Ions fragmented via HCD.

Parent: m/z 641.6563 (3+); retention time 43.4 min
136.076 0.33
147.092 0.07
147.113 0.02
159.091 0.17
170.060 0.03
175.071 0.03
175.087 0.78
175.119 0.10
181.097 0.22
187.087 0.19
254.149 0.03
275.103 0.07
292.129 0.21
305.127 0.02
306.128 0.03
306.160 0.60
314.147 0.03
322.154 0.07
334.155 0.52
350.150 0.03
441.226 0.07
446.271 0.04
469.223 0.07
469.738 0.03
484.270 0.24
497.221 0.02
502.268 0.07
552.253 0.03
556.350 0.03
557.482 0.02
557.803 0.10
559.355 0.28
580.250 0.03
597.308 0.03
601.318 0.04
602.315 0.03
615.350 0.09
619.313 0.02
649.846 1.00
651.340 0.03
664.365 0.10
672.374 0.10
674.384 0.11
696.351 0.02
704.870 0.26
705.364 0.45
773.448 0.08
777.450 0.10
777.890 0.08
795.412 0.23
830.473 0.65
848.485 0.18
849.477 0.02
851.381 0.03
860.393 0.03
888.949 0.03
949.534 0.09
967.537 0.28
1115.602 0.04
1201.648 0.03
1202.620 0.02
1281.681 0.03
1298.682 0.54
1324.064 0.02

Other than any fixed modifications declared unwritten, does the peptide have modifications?
No.

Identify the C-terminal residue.
R, arginine.

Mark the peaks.
Y immonium = 136.076 | W immonium = 159.091 | y1 = 175.119 | YQ internal = 292.129 | a2 = 306.160 | WY-CO internal = 322.154 | b2 = 334.155 | WY internal = 350.150 | FHGV internal = 441.226 | y4 = 446.271 | a3 = 469.223 | y9(2+) = 484.270 | b3 = 497.221 | y10(2+) = 557.803 | y5 = 559.355 | y11(2+) = 601.318 | y12(2+) = 649.846 | y6 = 674.384 | y13-H2O(2+) = 704.870 | y13-NH3(2+) = 705.364 | y7 = 773.448 | y14(2+) = 795.412 | y8 = 830.473 | y9 = 967.537 | y12 = 1298.682

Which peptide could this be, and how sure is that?
FWYQPSFHGVDLSALR
Match confidence: firm
Other contenders: none found

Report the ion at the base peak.
The signal at m/z 649.846 corresponds to y12(2+), namely the last 12 residues (PSFHGVDLSALR), charge 2+.

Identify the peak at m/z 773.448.
m/z 773.448, ion y7, the last 7 residues (VDLSALR), charge 1+.